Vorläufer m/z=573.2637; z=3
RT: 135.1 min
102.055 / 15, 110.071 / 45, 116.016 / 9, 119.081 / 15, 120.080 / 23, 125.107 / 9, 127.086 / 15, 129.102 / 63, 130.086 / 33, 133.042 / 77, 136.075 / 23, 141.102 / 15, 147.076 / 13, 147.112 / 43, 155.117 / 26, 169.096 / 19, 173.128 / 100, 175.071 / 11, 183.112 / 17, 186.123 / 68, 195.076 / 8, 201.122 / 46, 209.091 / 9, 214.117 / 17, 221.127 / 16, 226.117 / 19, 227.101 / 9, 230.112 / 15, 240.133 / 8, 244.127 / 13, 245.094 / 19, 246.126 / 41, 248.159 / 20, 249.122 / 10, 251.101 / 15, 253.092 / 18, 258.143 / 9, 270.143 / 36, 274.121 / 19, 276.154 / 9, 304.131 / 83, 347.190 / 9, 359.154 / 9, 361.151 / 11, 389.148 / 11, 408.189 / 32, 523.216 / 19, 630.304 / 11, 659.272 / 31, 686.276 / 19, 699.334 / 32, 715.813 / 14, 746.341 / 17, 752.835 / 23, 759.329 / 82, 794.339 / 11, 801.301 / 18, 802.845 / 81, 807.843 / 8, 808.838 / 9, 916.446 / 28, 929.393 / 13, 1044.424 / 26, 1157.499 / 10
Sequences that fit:
1. LSSLC[Carbamidomethyl]IDKDYDC[Carbamidomethyl]TK - 99%
Elemental formula: C71H116N18O27S2 | Error: -0.4 ppm | Explained intensity: 59% | Cleavages seen: 13 of 13 | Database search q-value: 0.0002 | Species: Brugia malayi | Order not fixed by the main ion series: none
Peak labels: 147.11 is y1 | 248.16 is y2 | 408.19 is y3 | 523.22 is y4 | 686.28 is y5 | 801.30 is y6 | 929.39 is y7 | 1044.42 is y8 | 1157.50 is y9 | 659.27 is y10(2+) | 715.81 is y11(2+) | 759.33 is y12(2+) | 802.85 is y13(2+) | 201.12 is b2 | 129.10 is y1-H2O | 130.09 is y1-NH3 | 794.34 is y13-NH3(2+) | 183.11 is b2-H2O | 270.14 is b3-H2O | 173.13 is a2 | 147.08 is SS-CO internal | 175.07 is SS internal | 244.13 is DK internal | 246.13 is LC[Carbamidomethyl]-CO internal | 274.12 is LC[Carbamidomethyl] internal | 359.15 is DKD internal | 361.15 is SLC[Carbamidomethyl] internal | 389.15 is C[Carbamidomethyl]ID internal | 133.04 is imm C(cam) | 136.08 is imm Y

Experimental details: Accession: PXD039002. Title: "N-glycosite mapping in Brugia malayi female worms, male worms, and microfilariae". In terms of species, the sample is from Brugia malayi. Recorded for this sample: material: whole worms; time: adult male; treatment: PNGase F deglycosylation in 18O water; extract: total tryptic peptides (no enrichment). The protease used was trypsin. Data were collected on Q Exactive.